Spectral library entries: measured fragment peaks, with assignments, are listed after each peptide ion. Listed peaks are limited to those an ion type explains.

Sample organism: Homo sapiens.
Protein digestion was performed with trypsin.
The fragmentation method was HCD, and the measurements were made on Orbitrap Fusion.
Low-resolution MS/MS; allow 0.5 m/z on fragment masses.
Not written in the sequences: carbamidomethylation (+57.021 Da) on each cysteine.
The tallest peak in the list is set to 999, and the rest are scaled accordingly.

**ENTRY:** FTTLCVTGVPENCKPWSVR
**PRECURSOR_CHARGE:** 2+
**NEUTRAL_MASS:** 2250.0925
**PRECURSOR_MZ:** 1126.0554
      Mass  Abundance      label
================================
     175.2         28         y1
     231.3         37     b2-H2O
     274.2         33         y2
     332.2        108     b3-H2O
     350.2         36         b3
     435.2         28         a4
     445.3         40     b4-H2O
     529.3         31     y4-H2O
     623.3         28         b5
     637.0         92    y10(2+)
     644.4        175         y5
     645.3         55 y5 isotope
     686.5         44    y11(2+)
     704.3         34     b6-H2O
     772.5         30         y6
    1002.2         29    y17(2+)
    1046.6         83         y8
    1047.6         47 y8 isotope
    1175.6         28         y9
    1255.6         86    y10-NH3
    1256.6         64 y10-NH3 isotope
    1272.6        999        y10
    1273.6        552 y10 isotope
    1371.6         79        y11
    1428.7        209        y12
    1429.7        128 y12 isotope
    1529.8        225        y13
    1530.8        182 y13 isotope
    1628.9         92        y14
    1629.9         68 y14 isotope
    1788.9         59        y15
    1789.8         40 y15 isotope
Confidence: 0.99

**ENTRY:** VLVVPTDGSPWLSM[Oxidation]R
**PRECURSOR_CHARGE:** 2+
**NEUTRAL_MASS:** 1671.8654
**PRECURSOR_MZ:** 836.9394
      Mass  Abundance      label
================================
     185.2        318         a2
     213.2        898         b2
     312.2        611         b3
     411.3        114         b4
     631.8        235    y11(2+)
     681.5         89    y12(2+)
     805.4        236         y6
     806.5         70 y6 isotope
     949.5        138         y8
    1064.6        132         y9
    1065.5         70 y9 isotope
    1165.5        147        y10
    1166.6        103 y10 isotope
    1244.6         83    y11-H2O
    1262.6        999        y11
    1263.6        541 y11 isotope
    1361.7         86        y12
Confidence: 0.99

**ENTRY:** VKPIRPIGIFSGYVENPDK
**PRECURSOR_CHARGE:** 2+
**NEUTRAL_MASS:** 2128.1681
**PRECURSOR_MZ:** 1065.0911
      Mass  Abundance      label
================================
     129.2        311     y1-H2O
     147.2        129         y1
     228.2         73         b2
     262.2        166         y2
     341.3        153     y3-H2O
     359.3        999         y3
     360.3        130 y3 isotope
     455.4         72     y4-H2O
     456.3        193     y4-NH3
     473.3        327         y4
     474.3        109 y4 isotope
     584.3         71     y5-H2O
     585.3         95     y5-NH3
     594.5        194         b5
     602.3        242         y5
     701.3        210         y6
     764.6        104    b14(2+)
     829.3        194    b15(2+)
     886.3        219    b16(2+)
     921.5         73         y8
     946.7         75         a9
     951.8        930    y17(2+)
     974.8        132         b9
     992.2        216    b18(2+)
    1008.5         67         y9
    1015.8        112    y18(2+)
    1056.4        393  p-H2O(2+)
    1121.8        101        b10
    1155.5         89        y10
    1208.8         66        b11
    1265.8        132        b12
    1266.8         86 b12 isotope
    1400.9        153        a13
    1428.9        219        b13
    1499.9        252        a14
    1527.9        256        b14
    1529.0        170 b14 isotope
    1535.8        118        y14
    1536.8         91 y14 isotope
    1629.0        154        a15
    1657.0        396        b15
    1658.0        282 b15 isotope
    1743.0        145        a16
    1771.0        434        b16
    1772.0        399 b16 isotope
Confidence: 0.99

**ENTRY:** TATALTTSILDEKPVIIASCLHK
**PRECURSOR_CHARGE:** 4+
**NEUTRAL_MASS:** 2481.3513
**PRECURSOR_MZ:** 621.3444
      Mass  Abundance      label
================================
     129.2        218     y1-H2O
     145.1        570         a2
     173.2        999         b2
     284.2        156         y2
     327.3        133     b4-H2O
     539.4        265     y4-H2O
     569.5        148    y10(2+)
     644.4        224         y5
     698.2        112    y12(2+)
     715.4        382         y6
     716.4        171 y6 isotope
     755.7        227    y13(2+)
     811.9        239    y14(2+)
     828.5        302         y7
     829.5        170 y7 isotope
     868.8        186    y15(2+)
     912.3        343    y16(2+)
     941.4        158         y8
     962.8        327    y17(2+)
    1013.4        406    y18(2+)
    1069.9        130    y19(2+)
    1070.6        119    b11-H2O
    1137.7        562        y10
    1138.6        385 y10 isotope
Confidence: 0.99

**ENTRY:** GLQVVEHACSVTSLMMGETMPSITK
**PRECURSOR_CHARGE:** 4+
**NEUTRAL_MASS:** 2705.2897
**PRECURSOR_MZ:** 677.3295
      Mass  Abundance      label
================================
     143.1        376         a2
     171.1        168         b2
     248.3        106         y2
     273.3        106     y5(2+)
     299.3        247         b3
     497.4        115         b5
     541.5        106    b10(2+)
     545.4        943         y5
     546.4        279 y5 isotope
     591.1        249    b11(2+)
     632.5        179 b12-H2O(2+)
     641.5        114    b12(2+)
     777.5        279         y7
     778.4        171 y7 isotope
     816.4        999     b8-H2O
     906.6        179         y8
     963.4        741         y9
     964.5        424 y9 isotope
     994.5        128         b9
    1063.6        127    b10-H2O
    1081.6        194 b10 or b20(2+)
    1094.6        289        y10
    1095.6        179 y10 isotope
    1180.6        139        b11
Confidence: 0.99

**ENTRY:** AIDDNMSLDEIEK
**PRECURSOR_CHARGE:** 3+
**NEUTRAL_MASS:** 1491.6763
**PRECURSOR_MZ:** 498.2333
      Mass  Abundance      label
================================
     147.2        309         y1
     157.1        870         a2
     185.1        274         b2
     276.2        345         y2
     300.1        125         b3
     389.3        323         y3
     415.3        162         b4
     518.3        354         y4
     529.2        222         b5
     633.3        999         y5
     634.3        346 y5 isotope
     746.4        664         y6
     747.4        370 y6 isotope
     833.5        644         y7
     834.4        343 y7 isotope
Confidence: 0.99